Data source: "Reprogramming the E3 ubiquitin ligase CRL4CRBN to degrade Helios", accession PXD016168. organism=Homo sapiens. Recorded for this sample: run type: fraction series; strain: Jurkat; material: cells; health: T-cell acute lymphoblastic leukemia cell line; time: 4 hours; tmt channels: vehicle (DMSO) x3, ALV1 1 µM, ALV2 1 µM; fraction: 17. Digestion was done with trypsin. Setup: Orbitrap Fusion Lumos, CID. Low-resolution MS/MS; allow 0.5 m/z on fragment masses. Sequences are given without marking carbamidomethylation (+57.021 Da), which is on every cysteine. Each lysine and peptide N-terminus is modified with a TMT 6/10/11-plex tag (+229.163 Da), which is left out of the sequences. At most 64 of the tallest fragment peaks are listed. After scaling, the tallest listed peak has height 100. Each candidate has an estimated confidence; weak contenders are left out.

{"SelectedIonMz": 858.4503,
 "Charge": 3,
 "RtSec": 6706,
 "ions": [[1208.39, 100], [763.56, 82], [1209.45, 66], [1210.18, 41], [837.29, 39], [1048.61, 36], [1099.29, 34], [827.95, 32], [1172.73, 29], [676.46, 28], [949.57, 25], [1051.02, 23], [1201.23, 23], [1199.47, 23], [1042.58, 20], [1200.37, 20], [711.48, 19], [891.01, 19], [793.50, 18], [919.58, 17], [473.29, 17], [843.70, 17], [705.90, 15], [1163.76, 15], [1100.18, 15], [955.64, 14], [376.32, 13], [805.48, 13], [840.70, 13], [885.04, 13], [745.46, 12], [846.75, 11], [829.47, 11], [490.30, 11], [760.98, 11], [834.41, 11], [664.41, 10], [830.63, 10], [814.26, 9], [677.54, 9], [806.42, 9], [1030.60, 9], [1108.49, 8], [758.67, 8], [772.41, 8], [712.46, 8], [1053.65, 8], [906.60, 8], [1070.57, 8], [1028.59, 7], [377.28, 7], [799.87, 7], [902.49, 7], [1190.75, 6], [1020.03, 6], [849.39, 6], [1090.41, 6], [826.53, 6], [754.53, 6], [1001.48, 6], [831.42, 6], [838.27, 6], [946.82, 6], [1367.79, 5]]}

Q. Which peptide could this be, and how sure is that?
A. FGTEELFKDENEGENK
Confidence: 99%
Not ruled out: none

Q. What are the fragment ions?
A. 376.32 y1 | 490.30 y2 | 664.41 b4 | 676.46 y4 | 677.54 y4 isotope | 705.90 b8++ | 754.53 b9-H2O++ | 760.98 y9++ | 763.56 b9++ | 793.50 b5 | 805.48 y5 | 806.42 y5 isotope | 827.95 b10++ | 834.41 y10++ | 885.04 b11++ | 891.01 y11++ | 902.49 y6-NH3 | 906.60 b6 | 919.58 y6 | 946.82 y12-H2O++ | 949.57 b12++ | 955.64 y12++ | 1020.03 y13++ | 1030.60 y7-H2O | 1042.58 b14++ | 1048.61 y7 | 1053.65 b7 | 1070.57 y14++ | 1099.29 y15++ | 1163.76 y8